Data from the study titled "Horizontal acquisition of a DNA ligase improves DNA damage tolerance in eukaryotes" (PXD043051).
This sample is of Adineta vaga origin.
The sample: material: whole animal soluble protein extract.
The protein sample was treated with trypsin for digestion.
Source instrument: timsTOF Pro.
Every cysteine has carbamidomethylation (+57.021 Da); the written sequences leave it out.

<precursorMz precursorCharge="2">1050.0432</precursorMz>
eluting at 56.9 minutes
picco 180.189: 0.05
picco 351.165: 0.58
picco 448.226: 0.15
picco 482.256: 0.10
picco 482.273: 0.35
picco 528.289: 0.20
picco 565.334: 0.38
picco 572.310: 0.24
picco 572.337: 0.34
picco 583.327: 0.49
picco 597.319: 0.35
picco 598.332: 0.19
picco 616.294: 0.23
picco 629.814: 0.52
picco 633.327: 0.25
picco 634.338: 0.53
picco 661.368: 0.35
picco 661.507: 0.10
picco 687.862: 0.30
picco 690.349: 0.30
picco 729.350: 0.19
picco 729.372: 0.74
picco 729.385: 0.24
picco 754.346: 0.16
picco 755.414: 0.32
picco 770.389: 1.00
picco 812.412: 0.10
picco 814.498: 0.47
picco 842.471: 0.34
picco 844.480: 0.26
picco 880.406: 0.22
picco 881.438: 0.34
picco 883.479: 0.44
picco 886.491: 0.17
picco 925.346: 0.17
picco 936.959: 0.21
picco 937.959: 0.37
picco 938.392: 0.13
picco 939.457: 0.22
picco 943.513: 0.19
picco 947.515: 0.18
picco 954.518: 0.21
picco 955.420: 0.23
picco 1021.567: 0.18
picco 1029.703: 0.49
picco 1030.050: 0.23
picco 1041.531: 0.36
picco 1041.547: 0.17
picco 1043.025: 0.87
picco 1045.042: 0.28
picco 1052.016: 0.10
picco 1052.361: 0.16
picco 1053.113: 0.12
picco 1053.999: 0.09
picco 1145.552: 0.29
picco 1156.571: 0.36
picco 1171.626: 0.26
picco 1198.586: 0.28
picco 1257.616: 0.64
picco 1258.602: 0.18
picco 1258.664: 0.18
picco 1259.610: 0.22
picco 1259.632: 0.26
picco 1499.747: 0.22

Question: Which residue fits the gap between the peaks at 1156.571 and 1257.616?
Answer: A residue mass of 101.048, that of threonine (T), matches the observed gap of 101.045.

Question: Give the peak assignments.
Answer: 482.256 (b5-NH3+), 528.289 (y5-H2O+), 616.294 (y6-NH3+), 633.327 (y6+), 729.372 (b7+), 770.389 (y7+), 842.471 (b8+), 883.479 (y8+), 936.959 (y18++), 943.513 (b9+), 954.518 (y9+), 1041.531 (p-NH3++), 1041.547 (y10+), 1145.552 (b11+), 1156.571 (y11+), 1198.586 (b12-H2O+), 1257.616 (y12+), 1499.747 (y14+)

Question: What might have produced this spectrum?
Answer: LINSATELTDSAIHSVSGQR 99%

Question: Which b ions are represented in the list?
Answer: b7, b8, b9 and b11.

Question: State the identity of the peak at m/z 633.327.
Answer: Ion y6+ is the peak at m/z 633.327: the last 6 residues (SVSGQR), charge 1+.

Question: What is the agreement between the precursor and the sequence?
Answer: With a calculated m/z of 1050.0400, the error comes to +3.0 ppm.